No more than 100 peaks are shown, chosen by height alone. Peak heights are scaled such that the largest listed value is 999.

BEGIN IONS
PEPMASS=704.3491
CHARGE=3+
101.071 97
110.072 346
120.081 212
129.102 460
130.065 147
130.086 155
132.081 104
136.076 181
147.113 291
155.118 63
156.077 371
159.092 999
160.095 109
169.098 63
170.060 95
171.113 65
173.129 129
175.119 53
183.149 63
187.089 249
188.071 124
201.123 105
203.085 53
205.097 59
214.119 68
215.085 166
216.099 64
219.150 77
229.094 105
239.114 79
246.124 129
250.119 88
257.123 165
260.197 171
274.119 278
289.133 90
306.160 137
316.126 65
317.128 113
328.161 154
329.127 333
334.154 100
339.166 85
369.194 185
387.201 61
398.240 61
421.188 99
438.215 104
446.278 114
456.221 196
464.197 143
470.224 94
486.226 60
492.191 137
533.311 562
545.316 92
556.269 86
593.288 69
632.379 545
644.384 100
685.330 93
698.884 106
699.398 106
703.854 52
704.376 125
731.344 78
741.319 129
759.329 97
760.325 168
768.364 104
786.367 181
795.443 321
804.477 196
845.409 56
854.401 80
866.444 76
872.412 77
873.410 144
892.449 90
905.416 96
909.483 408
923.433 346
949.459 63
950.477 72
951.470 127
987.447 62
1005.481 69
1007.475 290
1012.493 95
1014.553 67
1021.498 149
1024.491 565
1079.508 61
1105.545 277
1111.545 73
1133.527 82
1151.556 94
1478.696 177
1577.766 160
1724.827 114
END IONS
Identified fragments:
Imm-Q 101.071
Imm-H 110.072
Imm-F 120.081
y1 156.077
Imm-W 159.092
Imm-W iso1 160.095
a2 173.129
b2 201.123
y2-H2O 239.114
y2 257.123
VNN internal 328.161
b3-H2O 369.194
b3 387.201
SWF internal 421.188
y4 486.226
y6 685.330
y13-NH3 2+ 731.344
y7-H2O 768.364
y7 786.367
y15-NH3 2+ 854.401
y8-H2O 905.416
y8 923.433
y9-NH3 1005.481
y10-H2O 1133.527
y10 1151.556
y13 1478.696
y14 1577.766
y15 1724.827
Sequence: ISWFVNNVEVHTAQTQTH
Confidence: 99%
Not ruled out: -
Chemical formula: C94H139N27O29
Calculated mass: 2110.0232 Da
Explained intensity: 31%
Bond coverage: 11 of 17
Measured neutral mass: 2110.025 Da
Termini: one end was not made by the enzyme

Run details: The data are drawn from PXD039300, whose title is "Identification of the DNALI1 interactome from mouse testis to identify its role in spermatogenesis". The sample was sourced from Mus musculus. The enzyme used for digestion was trypsin. Peaks come from MaxQuant's processed lists, in which most multiply charged fragments are given as 1+.